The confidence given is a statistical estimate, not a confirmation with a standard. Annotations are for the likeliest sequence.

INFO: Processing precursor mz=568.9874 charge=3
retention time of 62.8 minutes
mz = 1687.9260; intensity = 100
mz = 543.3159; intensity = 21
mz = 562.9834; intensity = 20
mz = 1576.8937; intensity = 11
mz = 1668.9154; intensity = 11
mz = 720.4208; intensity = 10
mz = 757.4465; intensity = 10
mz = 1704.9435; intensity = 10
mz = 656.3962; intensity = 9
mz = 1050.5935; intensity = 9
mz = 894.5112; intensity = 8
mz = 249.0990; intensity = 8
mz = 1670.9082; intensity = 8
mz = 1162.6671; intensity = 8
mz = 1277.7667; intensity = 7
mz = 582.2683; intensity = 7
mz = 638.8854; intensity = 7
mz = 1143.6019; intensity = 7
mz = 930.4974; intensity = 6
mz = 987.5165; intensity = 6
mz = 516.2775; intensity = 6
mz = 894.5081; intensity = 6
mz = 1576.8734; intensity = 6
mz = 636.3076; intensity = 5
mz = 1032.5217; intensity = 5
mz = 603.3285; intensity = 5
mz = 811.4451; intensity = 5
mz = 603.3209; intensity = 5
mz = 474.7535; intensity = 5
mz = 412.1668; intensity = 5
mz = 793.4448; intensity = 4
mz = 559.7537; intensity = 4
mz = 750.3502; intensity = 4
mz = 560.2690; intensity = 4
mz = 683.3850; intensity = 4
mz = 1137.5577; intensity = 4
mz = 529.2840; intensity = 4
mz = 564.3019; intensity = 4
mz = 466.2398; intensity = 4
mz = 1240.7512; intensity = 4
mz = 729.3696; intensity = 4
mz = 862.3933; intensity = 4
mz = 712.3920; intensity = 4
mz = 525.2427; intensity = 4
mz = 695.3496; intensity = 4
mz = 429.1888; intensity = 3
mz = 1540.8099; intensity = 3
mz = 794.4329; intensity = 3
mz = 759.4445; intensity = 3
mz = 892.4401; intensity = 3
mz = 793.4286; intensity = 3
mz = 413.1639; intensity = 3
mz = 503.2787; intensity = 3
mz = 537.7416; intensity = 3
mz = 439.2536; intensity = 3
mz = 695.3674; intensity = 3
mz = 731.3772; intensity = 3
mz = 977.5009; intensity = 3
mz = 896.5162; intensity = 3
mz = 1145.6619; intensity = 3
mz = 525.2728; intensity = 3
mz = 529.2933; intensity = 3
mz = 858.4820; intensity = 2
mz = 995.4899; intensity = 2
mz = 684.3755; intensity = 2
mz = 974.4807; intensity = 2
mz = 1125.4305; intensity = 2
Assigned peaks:
y5	543.3159
y6 +L	656.3962
y7 +T	757.4465
y8 +H	894.5081
y12++	638.8854
y13++ +Y	720.4208
y14 +H	1576.8937
b3 +QHY	429.1888
b7	811.4451
b8++ +H	474.7535
b9++ +T	525.2728
y11-H2O	1145.6619
b2-NH3	249.0990
b3-NH3	412.1668
b4-NH3	525.2427
b5-NH3	582.2683
b6-NH3	695.3496
b7-H2O	793.4286
b7-NH3	794.4329
b8-H2O	930.4974
b8-NH3++	466.2398
b9-NH3	1032.5217
b9-H2O++	516.2775
b14-H2O	1540.8099
precursor-H2O+++	562.9834
precursor	1704.9435
Proposed peptides: {"QHYLGLVHTLPIADK": "99%"}
Modified residues: none
Calculated mass: 1703.9359 Da
Matched intensity: 40%
Bonds covered: 7 of 14
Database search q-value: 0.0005

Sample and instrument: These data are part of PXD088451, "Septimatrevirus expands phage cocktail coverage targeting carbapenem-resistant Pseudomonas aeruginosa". Septimatrevirus and Pbunavirus phages were isolated and characterized for host range against carbapenem-resistant Pseudomonas aeruginosa, cytotoxicity and cocktail stability. Proteomics was used to characterize a purified phage preparation (virion proteins); a single run is deposited. Enzymatic digestion was performed using trypsin. For these measurements the instrument was timsTOF HT.